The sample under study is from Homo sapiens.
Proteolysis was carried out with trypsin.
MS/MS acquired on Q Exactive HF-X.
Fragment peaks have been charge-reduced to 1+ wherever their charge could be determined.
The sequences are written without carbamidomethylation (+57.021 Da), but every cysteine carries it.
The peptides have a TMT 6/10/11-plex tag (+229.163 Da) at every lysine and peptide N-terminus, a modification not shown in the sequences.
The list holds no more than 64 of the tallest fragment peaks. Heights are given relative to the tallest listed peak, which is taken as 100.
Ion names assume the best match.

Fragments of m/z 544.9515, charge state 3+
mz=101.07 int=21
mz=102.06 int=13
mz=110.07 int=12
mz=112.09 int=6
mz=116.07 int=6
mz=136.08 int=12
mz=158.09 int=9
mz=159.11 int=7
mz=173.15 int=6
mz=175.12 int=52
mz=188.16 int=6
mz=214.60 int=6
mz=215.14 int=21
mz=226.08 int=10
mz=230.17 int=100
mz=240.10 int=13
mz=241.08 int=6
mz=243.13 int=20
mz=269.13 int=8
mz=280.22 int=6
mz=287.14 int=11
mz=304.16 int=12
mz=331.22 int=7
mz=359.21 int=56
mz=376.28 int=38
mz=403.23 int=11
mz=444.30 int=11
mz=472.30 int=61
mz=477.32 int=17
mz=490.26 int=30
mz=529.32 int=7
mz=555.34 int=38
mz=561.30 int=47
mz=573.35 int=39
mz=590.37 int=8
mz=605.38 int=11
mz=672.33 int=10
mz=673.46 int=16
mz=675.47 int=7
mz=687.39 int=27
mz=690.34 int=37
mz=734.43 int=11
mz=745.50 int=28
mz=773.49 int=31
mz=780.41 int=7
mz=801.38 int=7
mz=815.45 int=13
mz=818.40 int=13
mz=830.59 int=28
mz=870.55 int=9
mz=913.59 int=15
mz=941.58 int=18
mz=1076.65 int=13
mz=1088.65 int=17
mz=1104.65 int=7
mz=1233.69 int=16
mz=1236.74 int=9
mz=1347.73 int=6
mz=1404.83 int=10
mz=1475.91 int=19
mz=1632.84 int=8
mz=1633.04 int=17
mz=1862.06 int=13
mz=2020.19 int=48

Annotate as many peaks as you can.
- 101.07: Imm-Q
- 102.06: Imm-E
- 112.09: Imm-R-NH3
- 158.09: y1-NH3
- 175.12: y1
- 215.14: internal LT
- 230.17: whole tag
- 287.14: y2-NH3
- 304.16: y2
- 331.22: a1
- 359.21: b1
- 403.23: y3
- 444.30: a2
- 472.30: b2
- 490.26: y4
- 555.34: b3-H2O
- 561.30: y5
- 573.35: b3
- 672.33: y6-H2O
- 687.39: b4
- 690.34: y6
- 801.38: y7-NH3
- 815.45: b5
- 818.40: y7
- 1632.84: precursor

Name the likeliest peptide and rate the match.
ELTNQQEASVER (confident)

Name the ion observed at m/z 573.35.
Assignment for m/z 573.35: b3, i.e. the first 3 residues (ELT), charge 1+.